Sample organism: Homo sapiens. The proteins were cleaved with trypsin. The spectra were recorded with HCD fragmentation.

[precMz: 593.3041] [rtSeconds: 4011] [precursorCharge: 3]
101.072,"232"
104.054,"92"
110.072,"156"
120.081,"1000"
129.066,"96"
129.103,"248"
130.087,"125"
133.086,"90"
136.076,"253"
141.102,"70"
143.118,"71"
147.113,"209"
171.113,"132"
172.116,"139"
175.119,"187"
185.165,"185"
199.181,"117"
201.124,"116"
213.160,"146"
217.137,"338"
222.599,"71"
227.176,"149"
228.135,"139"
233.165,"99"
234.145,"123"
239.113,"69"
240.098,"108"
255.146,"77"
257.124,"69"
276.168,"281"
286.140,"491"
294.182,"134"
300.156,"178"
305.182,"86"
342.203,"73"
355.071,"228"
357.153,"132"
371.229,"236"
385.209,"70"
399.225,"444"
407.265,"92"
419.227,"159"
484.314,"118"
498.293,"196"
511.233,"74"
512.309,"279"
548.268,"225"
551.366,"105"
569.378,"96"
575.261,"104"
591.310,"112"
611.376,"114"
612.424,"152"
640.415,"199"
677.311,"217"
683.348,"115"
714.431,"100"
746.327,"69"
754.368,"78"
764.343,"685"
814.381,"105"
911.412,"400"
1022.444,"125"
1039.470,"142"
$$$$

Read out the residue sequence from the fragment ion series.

The neutral mass of the precursor (m/z 593.3041, 3+) is 1776.890 Da.

Take water plus a proton (19.018) as the start and read the y series from the C-terminus:
y1 147.113: +128.095 = K
y2 234.145: +87.032 = S
y3 305.182: +71.037 = A
y4 419.227: +114.045 = N
y5 548.268: +129.041 = E
y6 677.311: +129.043 = E
y7 764.343: +87.032 = S
y8 911.412: +147.069 = F
y9 1039.470: +128.058 = Q
From the final y ion to the full peptide (MH+): 738.43 = a stretch that the mass alone does not identify

b series, N-terminal end first, starting from the mass of a proton (1.007):
b2 171.113: +170.106 = a gap, perhaps A + V, or G + L/I
b3 286.140: +115.027 = D
b4 399.225: +113.085 = L/I
b5 512.309: +113.084 = L/I
b6 611.376: +99.067 = V

Between the cleavages of b 611.376 and y 1039.470, by the precursor mass: 128.06 = Q

What the steps support is (170.106 Da)DLLVQQFSEENASK; they leave the rest open. L = Leu or Ile.

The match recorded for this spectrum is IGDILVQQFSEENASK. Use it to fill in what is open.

IG accounts for the 170.106 gap (calc. 170.106).
Peptide mass: 1776.889 Da (calculated).

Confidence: very high
Peaks accounted for: F immonium 120.081, y(7) 764.343, b(3) 286.140, b(4) 399.225, y(8) 911.412, b(5) 512.309, y(1)-H2O 129.103, a(4) 371.229, Q immonium 101.072, y(5) 548.268, y(6) 677.311, y(1) 147.113, int(LV-CO) 185.165, y(4) 419.227, int(IL) 227.176, int(LV) 213.160, y(9) 1039.470, int(VQ) 228.135, b(2) 171.113, y(1)-NH3 130.087, y(9)-NH3 1022.444, y(2) 234.145, a(5) 484.314, int(IL-CO) 199.181, b(6) 611.376, y(10)-H2O^2 575.261, y(3) 305.182, y(9)-H2O^2 511.233, int(DIL) 342.203, a(2) 143.118, int(QQ) 257.124, y(7)-H2O 746.327